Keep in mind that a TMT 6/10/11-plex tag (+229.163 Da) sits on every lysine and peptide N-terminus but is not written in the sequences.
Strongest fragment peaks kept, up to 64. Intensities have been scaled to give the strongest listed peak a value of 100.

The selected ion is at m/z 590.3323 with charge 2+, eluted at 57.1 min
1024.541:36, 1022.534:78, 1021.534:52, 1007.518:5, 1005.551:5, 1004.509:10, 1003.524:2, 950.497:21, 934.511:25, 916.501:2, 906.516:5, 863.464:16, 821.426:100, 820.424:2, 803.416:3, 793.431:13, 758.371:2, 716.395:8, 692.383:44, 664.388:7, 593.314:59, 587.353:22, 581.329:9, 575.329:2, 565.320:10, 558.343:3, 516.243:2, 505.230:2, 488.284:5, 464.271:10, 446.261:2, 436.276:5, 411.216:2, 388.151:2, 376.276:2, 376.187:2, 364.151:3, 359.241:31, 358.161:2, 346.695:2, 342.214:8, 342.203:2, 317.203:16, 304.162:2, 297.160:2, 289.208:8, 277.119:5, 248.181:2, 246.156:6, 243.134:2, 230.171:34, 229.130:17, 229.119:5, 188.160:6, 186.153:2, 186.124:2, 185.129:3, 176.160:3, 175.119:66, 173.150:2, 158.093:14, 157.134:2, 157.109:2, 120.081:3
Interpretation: SFEVELAR
Confidence: 99%
Elemental formula: C50[13C]4H87N12[15N]O16
Calculated monoisotopic mass: 1178.6498 Da
Organism: Drosophila melanogaster
Order not fixed by the main ion series: none
Fragment matches: {"120.081": "immonium F", "157.109": "y1-H2O", "157.134": "internal LA-CO", "158.093": "y1-NH3", "175.119": "y1", "185.129": "internal LA", "229.119": "internal EV", "229.130": "y2-NH3", "230.171": "whole tag", "243.134": "internal EL", "246.156": "y2", "277.119": "internal FE", "289.208": "a1", "317.203": "b1", "342.203": "internal VEL", "342.214": "y3-NH3", "358.161": "internal EVE", "359.241": "y3", "376.187": "internal FEV", "436.276": "a2", "446.261": "b2-H2O", "464.271": "b2", "488.284": "y4", "505.230": "internal FEVE", "565.320": "a3", "581.329": "p-H2O^2+", "587.353": "y5", "593.314": "b3", "664.388": "a4", "692.383": "b4", "716.395": "y6", "793.431": "a5", "803.416": "b5-H2O", "821.426": "b5", "863.464": "y7", "906.516": "a6", "916.501": "b6-H2O", "934.511": "b6", "1005.551": "b7"}

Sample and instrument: The sample under study is from Drosophila melanogaster. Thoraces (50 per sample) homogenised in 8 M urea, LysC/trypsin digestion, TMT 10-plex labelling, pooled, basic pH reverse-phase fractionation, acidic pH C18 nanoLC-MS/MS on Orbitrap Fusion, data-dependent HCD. Experimental condition: run type: fraction series; strain: w1118; material: thorax (skeletal muscle), male; mixed conditions: age 1 week and 8 weeks; fraction: 14. The sample was digested using trypsin. Setup: Orbitrap Fusion, HCD.